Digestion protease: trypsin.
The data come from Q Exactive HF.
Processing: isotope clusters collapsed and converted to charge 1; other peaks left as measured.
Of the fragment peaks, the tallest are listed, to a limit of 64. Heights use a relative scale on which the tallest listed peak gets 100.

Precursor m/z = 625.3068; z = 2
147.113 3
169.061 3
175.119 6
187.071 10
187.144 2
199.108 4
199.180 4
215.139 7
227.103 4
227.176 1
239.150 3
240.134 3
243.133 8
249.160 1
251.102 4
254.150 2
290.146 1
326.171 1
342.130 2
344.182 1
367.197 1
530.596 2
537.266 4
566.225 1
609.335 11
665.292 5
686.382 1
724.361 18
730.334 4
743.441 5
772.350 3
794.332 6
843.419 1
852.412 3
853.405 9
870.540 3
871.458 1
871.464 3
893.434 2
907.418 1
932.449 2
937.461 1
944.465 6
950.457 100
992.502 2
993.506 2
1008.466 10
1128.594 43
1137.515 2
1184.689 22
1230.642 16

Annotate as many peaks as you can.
{"175.119": "y1 +R", "609.335": "y5", "724.361": "y6 +D", "853.405": "y7 +E", "950.457": "y8 +P", "187.071": "b2 +EG", "932.449": "y8-H2O", "169.061": "b2-H2O", "187.144": "internal-TI-CO", "199.108": "internal-PE-CO", "215.139": "internal-TI", "227.103": "internal-PE", "342.130": "internal-PED"}

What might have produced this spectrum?
EGIPEDGTIYR
Probability correct: 0.99
Alternatives: none found

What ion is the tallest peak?
m/z 950.457 represents y8, namely the last 8 residues (PEDGTIYR), charge 1+.

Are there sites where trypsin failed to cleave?
Missed cleavages: none.